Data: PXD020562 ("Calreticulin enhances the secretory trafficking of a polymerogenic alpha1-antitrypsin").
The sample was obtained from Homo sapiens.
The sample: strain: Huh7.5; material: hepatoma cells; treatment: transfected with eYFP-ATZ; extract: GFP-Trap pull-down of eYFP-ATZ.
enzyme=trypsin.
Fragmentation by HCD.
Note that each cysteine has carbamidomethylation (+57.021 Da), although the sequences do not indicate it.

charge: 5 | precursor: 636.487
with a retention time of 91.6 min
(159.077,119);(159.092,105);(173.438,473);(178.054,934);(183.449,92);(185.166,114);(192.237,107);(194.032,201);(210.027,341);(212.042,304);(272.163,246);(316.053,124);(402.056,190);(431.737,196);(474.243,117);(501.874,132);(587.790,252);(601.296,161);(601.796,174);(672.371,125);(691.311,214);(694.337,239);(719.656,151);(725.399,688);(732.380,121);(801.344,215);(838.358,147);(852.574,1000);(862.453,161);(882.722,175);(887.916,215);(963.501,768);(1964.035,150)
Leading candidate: TGLVYDQNMMNHCNLWDSHHPEVPQR
Estimated confidence: 0.90
Close rivals: none in contention
Molecular formula: C135H200N42O42S3
Calculated mass: 3177.3967 Da
Protein: Protein deacetylase HDAC6 (HDAC6, Q9UBN7)
Protein's organism: Homo sapiens
Observed mass: 3177.399 Da
Fragment ions:
  725.399 y6
  862.453 y7
  431.737 y7^2
  601.296 y10^2
  694.337 y11^2
  887.916 y14^2
  719.656 y17^3
  801.344 y19^3
  159.077 b2
  272.163 b3
  159.092 immonium W
  601.796 y10^2+i